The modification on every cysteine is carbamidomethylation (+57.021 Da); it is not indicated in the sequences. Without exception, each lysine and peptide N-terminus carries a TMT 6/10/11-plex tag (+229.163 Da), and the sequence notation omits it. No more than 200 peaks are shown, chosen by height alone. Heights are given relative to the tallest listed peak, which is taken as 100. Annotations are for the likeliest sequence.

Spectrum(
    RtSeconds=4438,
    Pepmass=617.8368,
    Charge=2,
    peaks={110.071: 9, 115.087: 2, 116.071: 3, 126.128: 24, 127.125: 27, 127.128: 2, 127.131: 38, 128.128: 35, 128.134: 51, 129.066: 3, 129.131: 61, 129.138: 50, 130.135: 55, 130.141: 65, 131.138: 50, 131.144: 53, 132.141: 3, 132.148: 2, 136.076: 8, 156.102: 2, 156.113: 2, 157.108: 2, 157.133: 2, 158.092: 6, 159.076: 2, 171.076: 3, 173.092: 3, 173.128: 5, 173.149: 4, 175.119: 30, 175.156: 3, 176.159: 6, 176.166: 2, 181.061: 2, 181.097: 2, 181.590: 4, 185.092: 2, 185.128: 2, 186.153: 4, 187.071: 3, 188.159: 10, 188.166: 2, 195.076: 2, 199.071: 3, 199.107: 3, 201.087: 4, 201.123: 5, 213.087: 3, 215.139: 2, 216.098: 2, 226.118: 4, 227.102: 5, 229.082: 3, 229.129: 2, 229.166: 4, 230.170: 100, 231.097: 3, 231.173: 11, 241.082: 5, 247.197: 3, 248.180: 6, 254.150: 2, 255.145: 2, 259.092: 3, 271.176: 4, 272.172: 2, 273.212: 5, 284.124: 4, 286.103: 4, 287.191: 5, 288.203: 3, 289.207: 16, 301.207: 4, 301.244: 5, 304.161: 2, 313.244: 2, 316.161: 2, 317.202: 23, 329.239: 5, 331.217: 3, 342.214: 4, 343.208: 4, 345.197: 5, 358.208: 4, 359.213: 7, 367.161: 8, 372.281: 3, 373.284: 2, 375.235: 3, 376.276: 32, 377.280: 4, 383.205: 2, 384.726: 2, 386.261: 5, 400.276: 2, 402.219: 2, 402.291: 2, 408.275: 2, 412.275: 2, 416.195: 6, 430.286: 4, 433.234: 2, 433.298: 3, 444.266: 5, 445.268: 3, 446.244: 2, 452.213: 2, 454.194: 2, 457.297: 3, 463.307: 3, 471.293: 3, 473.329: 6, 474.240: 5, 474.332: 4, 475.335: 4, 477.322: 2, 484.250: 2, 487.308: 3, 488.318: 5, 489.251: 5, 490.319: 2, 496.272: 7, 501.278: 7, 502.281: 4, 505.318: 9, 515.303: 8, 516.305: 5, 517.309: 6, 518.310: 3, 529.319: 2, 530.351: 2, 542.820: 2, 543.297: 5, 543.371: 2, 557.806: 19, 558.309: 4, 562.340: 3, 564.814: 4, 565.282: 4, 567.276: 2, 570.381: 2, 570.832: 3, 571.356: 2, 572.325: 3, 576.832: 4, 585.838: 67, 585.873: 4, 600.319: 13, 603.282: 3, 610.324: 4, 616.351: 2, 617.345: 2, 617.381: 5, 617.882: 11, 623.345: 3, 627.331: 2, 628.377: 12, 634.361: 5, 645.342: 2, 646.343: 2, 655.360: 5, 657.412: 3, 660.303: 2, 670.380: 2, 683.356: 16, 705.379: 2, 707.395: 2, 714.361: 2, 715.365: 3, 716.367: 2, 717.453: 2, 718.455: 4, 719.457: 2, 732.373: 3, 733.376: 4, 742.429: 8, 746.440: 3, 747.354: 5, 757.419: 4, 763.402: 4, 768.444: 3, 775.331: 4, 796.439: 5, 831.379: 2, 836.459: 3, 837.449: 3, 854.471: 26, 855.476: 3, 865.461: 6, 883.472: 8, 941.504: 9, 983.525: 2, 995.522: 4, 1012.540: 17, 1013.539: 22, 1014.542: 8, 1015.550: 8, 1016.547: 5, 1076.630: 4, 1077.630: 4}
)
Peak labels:
175.119,y1
288.203,y2
375.235,y3
488.318,y4
317.202,b1
543.297,b3
600.319,b4
747.354,b5
157.108,y1-H2O
158.092,y1-NH3
271.176,y2-NH3
358.208,y3-NH3
471.293,y4-NH3
571.356,y5-CH4SO
628.377,y6-CH4SO
757.419,y7-CH4SO
854.471,y8-CH4SO
683.356,b5-CH4SO
796.439,b6-CH4SO
883.472,b7-CH4SO
289.207,a1
386.261,a2
515.303,a3
572.325,a4
585.838,parent-CH4SO^2+
230.170,whole tag
126.128,reporter ion
127.125,reporter ion
127.128,reporter ion
127.131,reporter ion
128.128,reporter ion
128.134,reporter ion
129.131,reporter ion
129.138,reporter ion
130.135,reporter ion
130.141,reporter ion
131.138,reporter ion
131.144,reporter ion
132.141,reporter ion isotope
132.148,reporter ion isotope
231.173,whole tag isotope
516.305,a3 isotope
855.476,y8-CH4SO isotope
Peptide: SPEGM(ox)ISLR (confident, 99%)
PTMs: oxidation on M5
Elemental formula: C49[13C]4H92N13[15N]O17S
Monoisotopic mass: 1233.6590 Da
Error: +0.0 ppm
Matched intensity: 59%
Bond coverage: 7 of 8
Order not fixed by the main ion series: P2-E3

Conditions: The sample was prepared from Sus scrofa domesticus. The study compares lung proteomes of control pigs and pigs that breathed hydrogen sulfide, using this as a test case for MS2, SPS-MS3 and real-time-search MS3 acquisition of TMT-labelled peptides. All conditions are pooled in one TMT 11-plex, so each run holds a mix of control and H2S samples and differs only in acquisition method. Sample details: material: lung tissue; tmt mix: control and hydrogen sulfide inhalation lung samples; fraction: fraction 4. Protease used: trypsin. MS2 spectra: HCD, acquired on Orbitrap Fusion Lumos.